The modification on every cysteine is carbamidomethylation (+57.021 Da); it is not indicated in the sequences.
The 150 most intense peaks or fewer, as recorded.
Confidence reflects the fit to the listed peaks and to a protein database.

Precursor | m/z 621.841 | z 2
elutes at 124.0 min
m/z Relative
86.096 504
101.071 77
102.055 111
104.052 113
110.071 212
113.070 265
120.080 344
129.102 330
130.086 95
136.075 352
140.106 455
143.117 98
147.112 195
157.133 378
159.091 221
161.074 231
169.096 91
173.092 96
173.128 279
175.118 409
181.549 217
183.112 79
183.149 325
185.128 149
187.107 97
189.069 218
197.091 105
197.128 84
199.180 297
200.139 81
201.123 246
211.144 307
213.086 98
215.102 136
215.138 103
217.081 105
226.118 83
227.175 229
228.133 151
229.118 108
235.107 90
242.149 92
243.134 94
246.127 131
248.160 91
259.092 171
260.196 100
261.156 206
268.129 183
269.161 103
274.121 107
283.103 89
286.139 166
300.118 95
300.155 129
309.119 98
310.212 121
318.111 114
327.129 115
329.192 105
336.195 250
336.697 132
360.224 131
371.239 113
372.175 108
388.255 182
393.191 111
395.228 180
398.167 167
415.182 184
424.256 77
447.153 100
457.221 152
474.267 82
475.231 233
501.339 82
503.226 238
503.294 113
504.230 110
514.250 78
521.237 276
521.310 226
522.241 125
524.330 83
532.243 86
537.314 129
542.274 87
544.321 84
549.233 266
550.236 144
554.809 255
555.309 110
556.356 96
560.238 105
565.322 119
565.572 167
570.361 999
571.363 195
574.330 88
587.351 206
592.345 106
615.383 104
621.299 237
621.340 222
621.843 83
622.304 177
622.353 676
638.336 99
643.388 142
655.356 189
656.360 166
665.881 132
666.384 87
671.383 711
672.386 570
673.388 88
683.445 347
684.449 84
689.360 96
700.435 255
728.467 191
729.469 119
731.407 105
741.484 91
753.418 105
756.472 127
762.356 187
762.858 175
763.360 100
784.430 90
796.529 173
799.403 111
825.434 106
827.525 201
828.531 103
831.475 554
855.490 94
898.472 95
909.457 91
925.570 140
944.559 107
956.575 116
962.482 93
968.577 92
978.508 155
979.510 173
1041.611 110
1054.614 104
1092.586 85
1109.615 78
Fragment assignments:
| m/z | ion |
|---|---|
| 86.096 | L/I immonium |
| 102.055 | E immonium |
| 104.052 | M immonium |
| 129.102 | y1-H2O |
| 130.086 | y1-NH3 |
| 147.112 | y1 |
| 161.074 | a2 |
| 189.069 | b2 |
| 261.156 | y2 |
| 318.111 | b3 |
| 360.224 | y3 |
| 447.153 | b4 |
| 532.243 | a5 |
| 560.238 | b5 |
| 570.361 | y5 |
| 571.363 | y5 M+1 |
| 621.843 | parent++ |
| 683.445 | y6 |
| 684.449 | y6 M+1 |
| 796.529 | y7 |
| 925.570 | y8 |
| 1054.614 | y9 |
Putative IDs: {"GMEELIPLVNK": "confident, 99%"}
PTMs: none
Formula: C55H95N13O17S
Matched intensity: 18%
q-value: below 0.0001
Protein: Dynamin-2 (DNM2, P50570)
Residues: 5-15
Taxon: Homo sapiens
Neutral mass: 1241.667 Da
Residues the ladder does not order: G1-M2, P7-L8

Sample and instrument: The study's record names Escherichia coli and Homo sapiens. The sample: strain: A549; material: cells; treatment: 4% formaldehyde fixation; dose: 1 mM labeling reagent; time: 30 min labeling; medium: Ham's F-12K with 10% FBS. Enzyme: trypsin. Note that the data were acquired on Orbitrap Eclipse with HCD fragmentation.